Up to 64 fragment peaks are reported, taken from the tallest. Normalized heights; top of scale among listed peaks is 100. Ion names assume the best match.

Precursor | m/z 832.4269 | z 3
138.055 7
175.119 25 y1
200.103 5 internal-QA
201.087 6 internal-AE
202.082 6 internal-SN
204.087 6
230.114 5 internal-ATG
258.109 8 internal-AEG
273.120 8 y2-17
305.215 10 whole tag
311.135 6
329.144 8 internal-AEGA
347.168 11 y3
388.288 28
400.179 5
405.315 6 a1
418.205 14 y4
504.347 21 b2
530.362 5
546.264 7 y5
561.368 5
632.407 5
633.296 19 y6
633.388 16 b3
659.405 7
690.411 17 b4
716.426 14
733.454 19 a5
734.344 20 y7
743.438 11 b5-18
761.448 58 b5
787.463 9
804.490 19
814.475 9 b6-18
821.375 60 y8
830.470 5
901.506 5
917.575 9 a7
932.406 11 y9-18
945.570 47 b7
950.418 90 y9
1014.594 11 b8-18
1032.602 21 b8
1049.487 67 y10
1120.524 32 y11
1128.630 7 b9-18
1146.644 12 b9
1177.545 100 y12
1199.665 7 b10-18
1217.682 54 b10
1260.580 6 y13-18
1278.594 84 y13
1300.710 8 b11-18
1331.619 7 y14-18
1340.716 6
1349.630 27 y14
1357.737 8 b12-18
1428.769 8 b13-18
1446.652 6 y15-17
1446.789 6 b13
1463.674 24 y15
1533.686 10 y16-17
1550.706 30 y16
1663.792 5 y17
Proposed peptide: K[TMTpro]AEGAALSNATGAVESTSQAGDR [confident]
Chemical formula: C95[13C]7H172N30[15N]2O40 | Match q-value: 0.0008 | Species: Rattus norvegicus | Order taken from the database: K1-A2, G21-D22

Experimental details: Species sampled: Rattus norvegicus. Recorded for this sample: material: hippocampus; time: young adult (8 weeks old at start); tmt mix: ethanol gavage and water gavage rats; fraction: 11. For digestion, trypsin was used. Mass spectrometer used: Q Exactive HF.